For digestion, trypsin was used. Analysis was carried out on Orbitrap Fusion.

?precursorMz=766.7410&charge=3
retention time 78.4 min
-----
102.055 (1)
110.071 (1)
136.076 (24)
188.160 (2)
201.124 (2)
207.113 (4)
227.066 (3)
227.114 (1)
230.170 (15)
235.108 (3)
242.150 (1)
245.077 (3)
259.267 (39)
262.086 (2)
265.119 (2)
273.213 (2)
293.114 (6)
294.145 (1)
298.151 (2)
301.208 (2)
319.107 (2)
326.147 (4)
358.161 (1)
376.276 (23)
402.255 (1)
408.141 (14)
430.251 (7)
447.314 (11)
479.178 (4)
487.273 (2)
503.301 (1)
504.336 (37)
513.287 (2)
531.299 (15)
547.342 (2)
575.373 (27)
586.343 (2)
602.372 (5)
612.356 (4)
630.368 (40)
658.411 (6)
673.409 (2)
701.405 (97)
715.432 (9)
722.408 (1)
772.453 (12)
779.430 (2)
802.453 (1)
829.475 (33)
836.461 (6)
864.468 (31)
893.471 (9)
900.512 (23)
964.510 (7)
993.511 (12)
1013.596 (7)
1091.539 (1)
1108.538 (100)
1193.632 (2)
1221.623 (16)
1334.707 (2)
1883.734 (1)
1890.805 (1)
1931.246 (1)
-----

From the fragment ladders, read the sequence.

Charge 3+ and m/z 766.7410 put the neutral mass of the precursor at 2297.201 Da.

y ions read from the C-terminal end; the starting point is water plus a proton (19.018):
y1 376.276: +357.258 = K(+229.16)
y2 447.314: +71.038 = A
y3 504.336: +57.022 = G
y4 575.373: +71.037 = A
y5 722.408: +147.035 = M(+15.99)
y6 779.430: +57.022 = G
y? 893.471: +114.041 = maybe N, or G + G
y? 964.510: +71.039 = A
Subtracting the last y ion from MH+: 1333.70 = a gap that this step does not resolve

Reading the b ions from the N-terminus, with a proton (1.007) as the start:
b1 301.208: +300.201 = A with the terminal +229.16
b2 430.251: +129.043 = E
b3 531.299: +101.048 = T
b4 630.368: +99.069 = V
b5 701.405: +71.037 = A
b6 864.468: +163.063 = Y
b7 993.511: +129.043 = E
b8 1108.538: +115.027 = D
b9 1221.623: +113.085 = L/I
b10 1334.707: +113.084 = L/I

Reading, N- to C-terminus: (+229.16)-AETVAYEDLLA<gap 114.041>GM(+15.99)AGAK(+229.16) (unresolved stretches are given as masses). Each L may be isoleucine.

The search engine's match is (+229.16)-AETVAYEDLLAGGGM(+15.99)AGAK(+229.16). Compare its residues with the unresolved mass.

GG accounts for the 114.041 gap (calc. 114.043).
Total: 2297.198 Da calculated, 2297.201 Da from the precursor.

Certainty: confident
Annotation:
Imm-E	102.055
Imm-Y	136.076
int. TV	201.124
int. AY-CO	207.113
int. ED-H2O	227.066
tag ion	230.170
int. AY	235.108
int. LAG	242.150
int. ED	245.077
int. GGM(+15.99)	262.086
int. YE-CO	265.119
a1	273.213
int. YE	293.114
b1	301.208
int. GGGM(+15.99)	319.107
int. EDL	358.161
y1	376.276
a2	402.255
int. YED	408.141
b2	430.251
y2	447.314
int. AYED	479.178
a3	503.301
y3	504.336
b3-H2O	513.287
b3	531.299
y4	575.373
a4	602.372
b4-H2O	612.356
b4	630.368
y5-CH4SO	658.411
a5	673.409
b5	701.405
y6-CH4SO	715.432
y5	722.408
y7-CH4SO	772.453
y6	779.430
y8-CH4SO	829.475
b6	864.468
y8	893.471
y9-CH4SO	900.512
y9	964.510
b7	993.511
y10-CH4SO	1013.596
b8	1108.538
a9	1193.632
b9	1221.623
b10	1334.707